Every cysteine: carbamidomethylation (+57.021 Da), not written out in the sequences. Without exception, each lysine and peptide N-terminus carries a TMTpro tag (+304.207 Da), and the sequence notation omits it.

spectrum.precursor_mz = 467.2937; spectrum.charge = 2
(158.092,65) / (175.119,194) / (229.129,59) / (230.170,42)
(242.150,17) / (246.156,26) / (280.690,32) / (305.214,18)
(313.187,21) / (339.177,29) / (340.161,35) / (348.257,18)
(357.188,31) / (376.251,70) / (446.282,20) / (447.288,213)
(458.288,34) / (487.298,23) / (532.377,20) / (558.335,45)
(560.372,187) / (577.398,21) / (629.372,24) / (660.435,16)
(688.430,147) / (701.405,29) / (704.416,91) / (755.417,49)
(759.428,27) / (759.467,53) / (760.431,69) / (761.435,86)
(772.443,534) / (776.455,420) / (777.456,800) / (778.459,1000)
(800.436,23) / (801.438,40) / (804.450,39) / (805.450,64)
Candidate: AAAAVAR, moderate
Neutral mass: 932.573 Da
Peak assignments: {"175.119": "y1", "246.156": "y2", "487.298": "y5", "558.335": "y6", "376.251": "b1", "447.288": "b2", "688.430": "b5", "759.467": "b6", "158.092": "y1-NH3", "229.129": "y2-NH3", "348.257": "a1", "660.435": "a5", "458.288": "precursor-H2O++", "242.150": "AAV internal", "313.187": "AAAV internal", "305.214": "tag ion"}

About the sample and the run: Organism of origin: Homo sapiens. The study asks how threonine and the tRNA t6A-modifying enzyme YRDC support elevated translation in glioblastoma stem cells. Proteomes of patient-derived glioblastoma stem cells grown in control or threonine-altered medium were compared using multiplexed TMTpro labelling. Recorded for this sample: strain: GSC456; material: glioblastoma stem cells; health: glioblastoma; fraction: 04. The protease used was trypsin. MS/MS on Orbitrap Fusion Lumos, fragmentation by HCD.